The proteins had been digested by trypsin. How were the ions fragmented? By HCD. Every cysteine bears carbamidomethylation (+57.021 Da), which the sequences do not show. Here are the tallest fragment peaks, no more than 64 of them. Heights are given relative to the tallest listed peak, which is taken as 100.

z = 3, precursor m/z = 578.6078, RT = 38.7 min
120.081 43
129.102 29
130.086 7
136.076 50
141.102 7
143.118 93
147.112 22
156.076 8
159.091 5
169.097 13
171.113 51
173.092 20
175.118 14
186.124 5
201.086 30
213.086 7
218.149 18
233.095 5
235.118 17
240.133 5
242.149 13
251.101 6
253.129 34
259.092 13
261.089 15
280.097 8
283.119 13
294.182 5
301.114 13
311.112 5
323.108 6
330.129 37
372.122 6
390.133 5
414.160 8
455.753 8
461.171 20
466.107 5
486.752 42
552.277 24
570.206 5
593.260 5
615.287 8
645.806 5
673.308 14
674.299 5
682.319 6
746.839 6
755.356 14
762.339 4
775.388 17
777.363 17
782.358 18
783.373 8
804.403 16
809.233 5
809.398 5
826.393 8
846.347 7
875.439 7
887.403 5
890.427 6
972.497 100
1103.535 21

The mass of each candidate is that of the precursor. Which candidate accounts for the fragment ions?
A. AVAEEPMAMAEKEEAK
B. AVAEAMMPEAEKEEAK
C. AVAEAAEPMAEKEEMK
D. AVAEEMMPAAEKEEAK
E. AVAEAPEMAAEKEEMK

The answer is D.

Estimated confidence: firm, 99%
Fragment assignments:
129.102	y1-H2O
130.086	y1-NH3
141.102	int. PA-CO
143.118	a2
147.112	y1
169.097	int. PA
171.113	b2
173.092	int. AE-CO
201.086	int. AE
218.149	y2
233.095	int. EM-CO
240.133	int. PAA
242.149	b3
259.092	int. EE
261.089	int. EM
330.129	int. AEE
372.122	int. EEM-H2O
390.133	int. EEM
461.171	int. AEEM
486.752	y9^2
552.277	y10^2
673.308	y12-H2O^2
682.319	y12^2
746.839	y13^2
782.358	y14^2
804.403	y7
875.439	y8
972.497	y9
1103.535	y10